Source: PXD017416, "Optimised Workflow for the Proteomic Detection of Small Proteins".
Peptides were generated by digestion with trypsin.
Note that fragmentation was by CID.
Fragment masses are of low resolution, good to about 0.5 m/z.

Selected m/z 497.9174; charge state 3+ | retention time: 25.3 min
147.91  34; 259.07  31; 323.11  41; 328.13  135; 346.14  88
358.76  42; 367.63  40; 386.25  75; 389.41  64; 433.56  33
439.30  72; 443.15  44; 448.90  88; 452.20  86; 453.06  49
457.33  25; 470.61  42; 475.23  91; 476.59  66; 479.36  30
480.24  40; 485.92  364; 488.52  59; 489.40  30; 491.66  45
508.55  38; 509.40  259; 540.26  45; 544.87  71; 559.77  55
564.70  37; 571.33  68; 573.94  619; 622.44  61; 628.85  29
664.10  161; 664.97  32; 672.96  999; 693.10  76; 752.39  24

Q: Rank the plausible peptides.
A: RNDGKYGLIEPTE (very strong)

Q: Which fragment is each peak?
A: 346.14 is y3, 475.23 is y4, 386.25 is b3, 443.15 is b4, 571.33 is b5, 509.40 is b9 2+, 573.94 is b10 2+, 622.44 is b11 2+, 672.96 is b12 2+, 448.90 is b12 3+, 328.13 is y3-H2O, 664.10 is b12-H2O 2+